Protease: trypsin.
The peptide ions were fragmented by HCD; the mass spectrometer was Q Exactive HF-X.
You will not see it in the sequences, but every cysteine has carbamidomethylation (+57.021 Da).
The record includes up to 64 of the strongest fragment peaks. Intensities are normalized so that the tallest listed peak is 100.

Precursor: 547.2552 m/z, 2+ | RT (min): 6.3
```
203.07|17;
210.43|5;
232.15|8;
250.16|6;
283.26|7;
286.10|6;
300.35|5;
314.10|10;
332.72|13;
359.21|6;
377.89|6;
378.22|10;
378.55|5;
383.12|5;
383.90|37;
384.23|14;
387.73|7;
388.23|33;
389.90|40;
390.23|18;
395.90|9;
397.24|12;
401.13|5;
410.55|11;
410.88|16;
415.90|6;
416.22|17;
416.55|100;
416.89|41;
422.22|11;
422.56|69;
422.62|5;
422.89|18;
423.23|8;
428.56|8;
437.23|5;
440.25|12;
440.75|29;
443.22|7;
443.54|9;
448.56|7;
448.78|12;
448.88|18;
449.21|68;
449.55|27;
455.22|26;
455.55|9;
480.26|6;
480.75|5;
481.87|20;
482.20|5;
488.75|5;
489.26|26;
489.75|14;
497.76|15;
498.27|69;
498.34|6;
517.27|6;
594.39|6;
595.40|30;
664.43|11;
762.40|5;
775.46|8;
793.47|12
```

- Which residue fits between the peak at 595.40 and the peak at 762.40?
  Gap of 167.00 observed, consistent with residue mass 167.00 for serine (S) with phosphorylation.

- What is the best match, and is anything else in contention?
  DSES(ph)PSQK(+4)K(+4), probability 99%

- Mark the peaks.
  203.07 = b2+; 283.26 = y2+; 314.10 = b3-H2O+; 332.72 = y6-H3PO4++; 397.24 = y7-H3PO4++; 401.13 = b4-H3PO4+; 440.75 = y8-H3PO4++; 498.27 = prec-H3PO4++; 595.40 = y5+; 664.43 = y6-H3PO4+; 762.40 = y6+; 793.47 = y7-H3PO4+

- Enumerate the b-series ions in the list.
  b2.

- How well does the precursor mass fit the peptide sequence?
  Theoretical m/z = 547.2543, thus error = +1.7 ppm.

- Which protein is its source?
  Treacle protein (TCOF1, Q13428), residues 1468 to 1476.

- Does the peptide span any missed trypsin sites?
  None.